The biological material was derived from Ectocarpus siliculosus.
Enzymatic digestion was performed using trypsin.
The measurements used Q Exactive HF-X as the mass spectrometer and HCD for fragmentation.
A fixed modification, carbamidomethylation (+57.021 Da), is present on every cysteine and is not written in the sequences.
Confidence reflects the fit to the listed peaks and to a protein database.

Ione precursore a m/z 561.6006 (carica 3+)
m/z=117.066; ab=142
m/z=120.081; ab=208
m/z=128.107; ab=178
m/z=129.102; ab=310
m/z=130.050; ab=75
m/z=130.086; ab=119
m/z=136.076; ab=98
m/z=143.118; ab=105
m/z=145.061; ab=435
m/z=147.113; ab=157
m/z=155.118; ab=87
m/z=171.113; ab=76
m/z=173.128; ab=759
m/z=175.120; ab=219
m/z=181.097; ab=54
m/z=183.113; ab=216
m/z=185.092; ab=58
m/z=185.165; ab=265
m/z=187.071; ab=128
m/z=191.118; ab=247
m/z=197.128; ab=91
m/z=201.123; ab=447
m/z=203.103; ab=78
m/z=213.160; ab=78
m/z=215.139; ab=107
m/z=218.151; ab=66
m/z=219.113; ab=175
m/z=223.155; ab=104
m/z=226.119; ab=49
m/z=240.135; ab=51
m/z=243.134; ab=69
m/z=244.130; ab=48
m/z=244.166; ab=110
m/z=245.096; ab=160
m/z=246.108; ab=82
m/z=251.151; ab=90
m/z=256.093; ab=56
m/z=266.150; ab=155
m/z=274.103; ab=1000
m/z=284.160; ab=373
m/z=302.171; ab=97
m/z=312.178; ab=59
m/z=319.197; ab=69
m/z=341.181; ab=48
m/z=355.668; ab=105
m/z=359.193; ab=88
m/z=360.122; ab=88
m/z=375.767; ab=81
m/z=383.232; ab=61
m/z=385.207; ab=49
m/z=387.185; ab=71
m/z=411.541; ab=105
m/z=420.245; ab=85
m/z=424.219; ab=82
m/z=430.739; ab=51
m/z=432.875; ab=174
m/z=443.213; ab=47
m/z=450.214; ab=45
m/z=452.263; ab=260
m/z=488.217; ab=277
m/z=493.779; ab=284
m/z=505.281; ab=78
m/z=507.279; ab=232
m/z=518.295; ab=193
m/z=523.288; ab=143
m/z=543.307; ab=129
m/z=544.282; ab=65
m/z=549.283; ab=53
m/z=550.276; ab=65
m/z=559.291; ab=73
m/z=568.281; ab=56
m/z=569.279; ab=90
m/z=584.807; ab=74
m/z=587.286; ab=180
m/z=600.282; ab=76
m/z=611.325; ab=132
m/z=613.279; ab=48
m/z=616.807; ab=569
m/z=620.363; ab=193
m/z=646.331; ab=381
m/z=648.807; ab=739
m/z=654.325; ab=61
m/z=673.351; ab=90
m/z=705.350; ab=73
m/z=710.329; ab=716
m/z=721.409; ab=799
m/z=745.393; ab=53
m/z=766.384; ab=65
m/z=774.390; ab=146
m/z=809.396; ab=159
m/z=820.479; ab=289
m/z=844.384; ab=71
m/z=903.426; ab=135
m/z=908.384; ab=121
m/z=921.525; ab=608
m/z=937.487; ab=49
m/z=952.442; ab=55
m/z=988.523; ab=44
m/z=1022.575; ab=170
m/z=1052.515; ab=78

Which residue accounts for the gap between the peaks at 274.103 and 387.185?
The interval measures 113.082 and matches leucine or isoleucine (L/I), residue mass 113.084.

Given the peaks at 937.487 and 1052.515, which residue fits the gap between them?
It works out to 115.028, which fits aspartate (D) (residue mass 115.027).

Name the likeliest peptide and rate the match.
SGEIPM[+15.9949]DKVPYM[+15.9949]QR (99%)

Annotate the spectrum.
274.103 b(3); 648.807 y(10)++; 710.329 y(5); 616.807 y(10)-CH4SO++; 145.061 b(2); 646.331 y(5)-CH4SO; 488.217 PM[+15.9949]DK internal; 175.120 y(1); 587.286 PM[+15.9949]DKV internal; 809.396 y(6); 117.066 a(2); 355.668 y(5)++; 136.076 imm(Y); 673.351 y(11)-CH4SO++; 360.122 PM[+15.9949]D internal; 359.193 a(4); 246.108 a(3); 1052.515 y(8); 600.282 y(9)++; 705.350 y(11)++; 387.185 b(4); 256.093 b(3)-H2O; 568.281 y(9)-CH4SO++; 937.487 y(7); 613.279 y(4); 450.214 y(3); 988.523 y(8)-CH4SO
Apparently also in the isolation window: VTTVTLSTTAK (2+, m/z 561.32): 147.113 y(1); 201.123 b(2); 218.151 y(2); 302.171 b(3); 319.197 y(3); 420.245 y(4); 507.279 y(5); 620.363 y(6); 721.409 y(7); 820.479 y(8); 921.525 y(9); 1022.575 y(10)